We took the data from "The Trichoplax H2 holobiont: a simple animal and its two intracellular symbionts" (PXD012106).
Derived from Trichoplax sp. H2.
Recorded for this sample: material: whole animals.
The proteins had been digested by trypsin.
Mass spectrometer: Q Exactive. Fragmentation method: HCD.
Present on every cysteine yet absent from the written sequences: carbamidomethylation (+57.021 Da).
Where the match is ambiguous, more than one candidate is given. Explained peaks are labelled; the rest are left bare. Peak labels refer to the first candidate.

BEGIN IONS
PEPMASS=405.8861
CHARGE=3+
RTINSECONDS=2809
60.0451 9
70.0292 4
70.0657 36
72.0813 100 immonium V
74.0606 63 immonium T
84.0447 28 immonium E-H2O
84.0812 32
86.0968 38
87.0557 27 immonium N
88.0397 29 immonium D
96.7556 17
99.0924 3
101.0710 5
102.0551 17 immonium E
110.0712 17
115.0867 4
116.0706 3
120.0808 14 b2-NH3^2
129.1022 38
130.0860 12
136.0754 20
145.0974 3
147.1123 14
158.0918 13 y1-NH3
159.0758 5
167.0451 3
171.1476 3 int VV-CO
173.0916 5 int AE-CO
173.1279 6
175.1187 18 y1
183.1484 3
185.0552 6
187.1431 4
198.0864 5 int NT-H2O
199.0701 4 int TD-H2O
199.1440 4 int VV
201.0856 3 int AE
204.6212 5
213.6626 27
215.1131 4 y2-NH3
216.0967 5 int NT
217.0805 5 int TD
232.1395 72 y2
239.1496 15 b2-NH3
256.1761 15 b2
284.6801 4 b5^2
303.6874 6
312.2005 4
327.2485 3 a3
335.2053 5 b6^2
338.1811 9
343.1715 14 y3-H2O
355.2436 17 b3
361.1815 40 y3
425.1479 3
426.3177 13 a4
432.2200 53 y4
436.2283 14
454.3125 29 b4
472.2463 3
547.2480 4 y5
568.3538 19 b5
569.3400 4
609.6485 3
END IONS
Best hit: VRVVNTDAEGR - confident, 99%
Monoisotopic mass: 1214.6367 Da
Error: -0.2 ppm
Bond coverage: 9 of 10
Precursor neutral mass: 1214.636 Da
Stretches of unproven order: V1-R2